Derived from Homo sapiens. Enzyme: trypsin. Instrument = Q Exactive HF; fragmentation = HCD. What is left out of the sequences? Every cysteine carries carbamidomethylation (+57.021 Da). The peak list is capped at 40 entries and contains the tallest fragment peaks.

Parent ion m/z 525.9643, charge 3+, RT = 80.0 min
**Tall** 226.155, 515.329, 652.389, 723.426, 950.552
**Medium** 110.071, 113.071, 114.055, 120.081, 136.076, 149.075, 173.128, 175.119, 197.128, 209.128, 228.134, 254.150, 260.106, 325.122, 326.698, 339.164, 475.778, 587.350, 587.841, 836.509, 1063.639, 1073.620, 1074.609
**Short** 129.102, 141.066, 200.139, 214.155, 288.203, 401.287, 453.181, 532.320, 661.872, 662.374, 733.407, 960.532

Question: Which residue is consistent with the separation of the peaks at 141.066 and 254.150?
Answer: For a gap of 113.084, the match is leucine or isoleucine (L/I), with residue mass 113.084.

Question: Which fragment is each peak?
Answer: y_5 652.389; a_2 226.155; y_6 723.426; y_8 950.552; y_4 515.329; b_2 254.150; y_9 1063.639; internal MQ 260.106; y_7 836.509; y_1 175.119; y_10-17(2+) 587.841; imm H 110.071; y_5(2+) 326.698; a_1 113.071; internal LN 228.134; y_8(2+) 475.778; internal LN-28 200.139; y_9(2+) 532.320; y_3 401.287; b_1 141.066; y_11(2+) 13C 662.374; y_11(2+) 661.872; y_2 288.203

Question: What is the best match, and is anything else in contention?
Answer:
1. [+26.0157]-NLMQLNLAHNILR: good

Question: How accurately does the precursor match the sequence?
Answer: The mass error is -0.3 ppm, as the calculated m/z is 525.9644.

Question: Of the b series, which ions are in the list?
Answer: b1 and b2.